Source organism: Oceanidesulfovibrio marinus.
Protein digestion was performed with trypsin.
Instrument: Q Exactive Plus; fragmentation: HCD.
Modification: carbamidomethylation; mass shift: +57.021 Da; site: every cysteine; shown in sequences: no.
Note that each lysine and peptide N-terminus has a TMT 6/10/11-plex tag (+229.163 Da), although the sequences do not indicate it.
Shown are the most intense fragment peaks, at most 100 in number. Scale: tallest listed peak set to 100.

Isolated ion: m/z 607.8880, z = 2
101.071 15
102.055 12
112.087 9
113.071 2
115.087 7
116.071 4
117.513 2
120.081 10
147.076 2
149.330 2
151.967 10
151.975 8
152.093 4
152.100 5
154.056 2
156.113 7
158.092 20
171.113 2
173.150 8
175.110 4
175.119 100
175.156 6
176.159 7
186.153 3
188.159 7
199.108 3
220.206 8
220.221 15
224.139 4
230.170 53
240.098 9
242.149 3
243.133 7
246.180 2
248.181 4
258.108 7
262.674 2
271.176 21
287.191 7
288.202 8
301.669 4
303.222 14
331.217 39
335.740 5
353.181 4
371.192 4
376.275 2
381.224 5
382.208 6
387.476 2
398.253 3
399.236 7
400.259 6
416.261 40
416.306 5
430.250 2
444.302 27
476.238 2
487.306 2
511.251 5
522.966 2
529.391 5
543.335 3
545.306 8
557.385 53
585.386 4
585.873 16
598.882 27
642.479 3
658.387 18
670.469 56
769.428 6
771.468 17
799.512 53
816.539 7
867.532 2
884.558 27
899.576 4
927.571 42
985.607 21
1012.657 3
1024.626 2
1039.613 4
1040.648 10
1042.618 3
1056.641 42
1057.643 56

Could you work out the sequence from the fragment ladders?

The precursor is at m/z 607.8880, its charge is 2+, and its neutral mass is 1213.761 Da.

y-ion ladder, read starting at the C-terminus, from H2O plus a proton (19.018):
y1 175.119: +156.101 = R
y2 288.202: +113.083 = L/I
y3 416.261: +128.059 = Q
y4 545.306: +129.045 = E
y5 658.387: +113.081 = L/I
y6 771.468: +113.081 = L/I
y7 884.558: +113.090 = L/I
From the final y ion to the whole peptide (MH+): 330.21 = T with the terminal +229.16

b ions: N-terminus first, starting mass one proton (1.007):
b1 331.217: +330.210 = T with the terminal +229.16
b2 444.302: +113.085 = L/I
b3 557.385: +113.083 = L/I
b4 670.469: +113.084 = L/I
b5 799.512: +129.043 = E
b6 927.571: +128.059 = Q
b7 1040.648: +113.077 = L/I
End of the b ladder to MH+ - H2O: 156.11 = R

Spectrum assigned to TLLLEQLR (calc. 1213.760 Da). Note that the steps do not separate L from I.

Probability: 0.99
Fragment matches:
ion	m/z
y1+	175.119
b4+	670.469
b3+	557.385
b5+	799.512
tag ion	230.170
b6+	927.571
y3+	416.261
b1+	331.217
parent-H2O++	598.882
b2+	444.302
y7+	884.558
y2-NH3+	271.176
y1-NH3+	158.092
y5+	658.387
y6+	771.468
imm. Q	101.071
a1+	303.222
imm. E	102.055
b7+	1040.648
imm. R-NH3	112.087
int. EQ-H2O	240.098
y2+	288.202
y4+	545.306
y3-NH3+	399.236
int. LE	243.133
int. EQ	258.108
a3+	529.391
a2+	416.306
a6+	899.576
int. LEQ	371.192
int. LEQ-H2O	353.181
int. QL	242.149
a7+	1012.657
a4+	642.479
y3-H2O+	398.253
y7-NH3+	867.532